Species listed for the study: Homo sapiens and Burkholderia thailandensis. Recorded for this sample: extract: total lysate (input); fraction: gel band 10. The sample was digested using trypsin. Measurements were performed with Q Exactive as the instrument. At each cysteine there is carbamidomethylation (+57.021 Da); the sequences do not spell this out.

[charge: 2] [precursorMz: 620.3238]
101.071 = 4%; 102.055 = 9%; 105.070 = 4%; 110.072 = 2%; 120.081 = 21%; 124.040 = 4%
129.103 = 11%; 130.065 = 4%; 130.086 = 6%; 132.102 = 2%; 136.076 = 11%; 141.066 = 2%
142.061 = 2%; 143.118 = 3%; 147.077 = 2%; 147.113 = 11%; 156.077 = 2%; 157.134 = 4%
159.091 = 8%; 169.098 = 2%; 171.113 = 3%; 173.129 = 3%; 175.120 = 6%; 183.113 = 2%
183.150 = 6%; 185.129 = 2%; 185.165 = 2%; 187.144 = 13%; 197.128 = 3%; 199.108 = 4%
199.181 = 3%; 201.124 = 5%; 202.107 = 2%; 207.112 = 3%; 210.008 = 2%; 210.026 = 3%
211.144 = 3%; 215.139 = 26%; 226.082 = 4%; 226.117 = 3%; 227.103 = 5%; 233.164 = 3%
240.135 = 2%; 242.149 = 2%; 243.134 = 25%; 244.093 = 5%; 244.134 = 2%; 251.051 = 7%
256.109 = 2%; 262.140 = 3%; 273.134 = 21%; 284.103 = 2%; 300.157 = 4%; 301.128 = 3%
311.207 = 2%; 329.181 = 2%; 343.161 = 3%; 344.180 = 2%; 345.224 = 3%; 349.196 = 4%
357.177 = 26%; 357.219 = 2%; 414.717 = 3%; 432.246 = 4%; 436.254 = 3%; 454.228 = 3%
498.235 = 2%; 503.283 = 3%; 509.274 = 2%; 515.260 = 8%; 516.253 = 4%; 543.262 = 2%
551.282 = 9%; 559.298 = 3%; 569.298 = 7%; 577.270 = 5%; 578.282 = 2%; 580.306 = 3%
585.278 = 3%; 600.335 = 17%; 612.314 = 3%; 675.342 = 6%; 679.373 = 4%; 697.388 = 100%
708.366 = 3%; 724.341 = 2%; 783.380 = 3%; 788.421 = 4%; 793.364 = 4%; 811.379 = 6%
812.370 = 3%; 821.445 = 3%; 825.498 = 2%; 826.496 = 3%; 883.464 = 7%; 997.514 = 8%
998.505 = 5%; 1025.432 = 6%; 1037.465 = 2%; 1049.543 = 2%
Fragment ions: {"102.06": "immonium E", "129.10": "y1-H2O", "130.09": "y1-NH3", "143.12": "int GL-CO", "147.11": "y1", "159.09": "immonium W", "169.10": "int PA", "171.11": "int GL", "215.14": "a2", "226.08": "int EN-H2O", "226.12": "int PAG", "242.15": "int AGL", "243.13": "b2", "244.09": "int EN", "262.14": "y2", "273.13": "int NW-CO", "301.13": "int NW", "329.18": "a3", "349.20": "y7 2+", "357.18": "b3", "432.25": "y4", "436.25": "int PPAGL", "454.23": "int PAGLD", "503.28": "y5", "515.26": "a4", "543.26": "b4", "551.28": "int PPAGLD", "600.34": "y6", "679.37": "y7-H2O", "697.39": "y7", "883.46": "y8", "997.51": "y9"}
Peptide call: LENWPPAGLDK
Certainty: 99%
Molecular formula: C57H86N14O17 | Theoretical neutral mass: 1238.6295 Da | Mass error: +2.8 ppm | Explained intensity: 57% | Cleavages seen: 8 of 10 | Protein: DNA-directed RNA polymerase subunit alpha (rpoA, Q2SU53) | Protein positions: 315-325 | Observed mass: 1238.633 Da